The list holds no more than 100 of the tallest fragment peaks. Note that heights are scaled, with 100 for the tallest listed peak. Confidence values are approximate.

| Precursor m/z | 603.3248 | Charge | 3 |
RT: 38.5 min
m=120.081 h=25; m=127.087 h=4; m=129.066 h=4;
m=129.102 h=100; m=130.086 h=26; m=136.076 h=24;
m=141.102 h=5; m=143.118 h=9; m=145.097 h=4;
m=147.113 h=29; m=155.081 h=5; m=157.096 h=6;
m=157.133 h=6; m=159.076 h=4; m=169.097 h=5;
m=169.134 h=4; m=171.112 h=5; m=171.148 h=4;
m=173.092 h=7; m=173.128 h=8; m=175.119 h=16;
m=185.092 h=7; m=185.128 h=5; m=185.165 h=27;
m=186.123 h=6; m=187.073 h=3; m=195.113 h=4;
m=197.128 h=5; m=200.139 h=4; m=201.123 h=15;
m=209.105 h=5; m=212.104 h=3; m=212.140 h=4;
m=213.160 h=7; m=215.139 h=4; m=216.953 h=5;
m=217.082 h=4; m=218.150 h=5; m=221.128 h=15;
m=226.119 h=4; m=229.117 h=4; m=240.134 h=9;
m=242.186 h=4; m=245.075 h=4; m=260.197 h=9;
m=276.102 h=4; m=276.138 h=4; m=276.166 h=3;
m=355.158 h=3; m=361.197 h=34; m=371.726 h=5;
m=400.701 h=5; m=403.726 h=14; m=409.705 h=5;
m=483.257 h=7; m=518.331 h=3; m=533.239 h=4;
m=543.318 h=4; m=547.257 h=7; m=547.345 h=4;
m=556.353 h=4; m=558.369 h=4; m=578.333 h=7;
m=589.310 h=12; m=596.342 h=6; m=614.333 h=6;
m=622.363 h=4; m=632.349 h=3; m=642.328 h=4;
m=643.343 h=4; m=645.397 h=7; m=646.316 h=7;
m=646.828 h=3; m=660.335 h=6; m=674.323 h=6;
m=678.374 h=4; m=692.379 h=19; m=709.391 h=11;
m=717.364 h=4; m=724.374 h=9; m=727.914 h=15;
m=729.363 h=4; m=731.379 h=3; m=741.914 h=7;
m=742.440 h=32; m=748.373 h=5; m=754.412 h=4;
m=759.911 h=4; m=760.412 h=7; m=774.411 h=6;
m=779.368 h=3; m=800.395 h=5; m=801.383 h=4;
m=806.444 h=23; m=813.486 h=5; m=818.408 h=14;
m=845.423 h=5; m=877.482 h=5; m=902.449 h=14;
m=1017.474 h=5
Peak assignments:
ion	m/z
y1	147.11
y2	260.20
y5	622.36
y6	709.39
y7	806.44
y7^2	403.73
y8	877.48
b2	276.10
b4	533.24
b7	818.41
b7^2	409.71
y1-H2O	129.10
y1-NH3	130.09
y2-H2O	242.19
y6-CH4SO	645.40
y7-CH4SO	742.44
y7-CH4SO^2	371.73
y8-CH4SO	813.49
b2-CH4SO	212.10
b6-H2O	729.36
b7-CH4SO	754.41
b7-H2O	800.40
b7-NH3	801.38
b7-H2O^2	400.70
Matches: {"M(+15.99)QKEITALAPSSM(+15.99)KIK": 0.99}
Chemical formula: C77H138N20O25S2; Calculated mass: 1806.9583 Da; Mass error: -3.2 ppm; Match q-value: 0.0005; Neutral mass: 1806.953 Da

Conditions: The sample was digested using trypsin. Fragment spectra were generated by HCD and measured on Q Exactive.